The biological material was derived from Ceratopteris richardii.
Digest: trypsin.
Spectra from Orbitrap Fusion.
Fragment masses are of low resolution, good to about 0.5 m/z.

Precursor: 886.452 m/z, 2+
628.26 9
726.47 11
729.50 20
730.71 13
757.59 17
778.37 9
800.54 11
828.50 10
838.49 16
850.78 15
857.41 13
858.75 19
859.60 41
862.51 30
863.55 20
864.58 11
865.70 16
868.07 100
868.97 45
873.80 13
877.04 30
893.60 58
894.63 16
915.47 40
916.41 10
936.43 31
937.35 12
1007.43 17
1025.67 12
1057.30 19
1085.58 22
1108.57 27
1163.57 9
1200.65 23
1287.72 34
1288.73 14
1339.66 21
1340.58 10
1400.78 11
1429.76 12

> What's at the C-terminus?
Lysine, i.e. K.

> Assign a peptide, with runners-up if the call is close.
EEILSDGLSVQEEPVK (99%)

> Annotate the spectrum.
m/z 729.50: y6
m/z 757.59: y14²⁺
m/z 828.50: y7
m/z 857.41: b8
m/z 877.04: parent-H2O²⁺
m/z 915.47: y8
m/z 916.41: y8 13C
m/z 1085.58: y10
m/z 1200.65: y11
m/z 1287.72: y12
m/z 1288.73: y12 13C
m/z 1400.78: y13
m/z 1429.76: b13

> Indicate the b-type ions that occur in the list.
b8 and b13.

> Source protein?
Carboxypeptidase Q (KP509_15G019300, A0A8T2T3J2), residues 100 to 115.

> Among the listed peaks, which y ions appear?
y6, y7, y8, y10, y11, y12, y13 and y14.

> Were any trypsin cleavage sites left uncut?
Zero.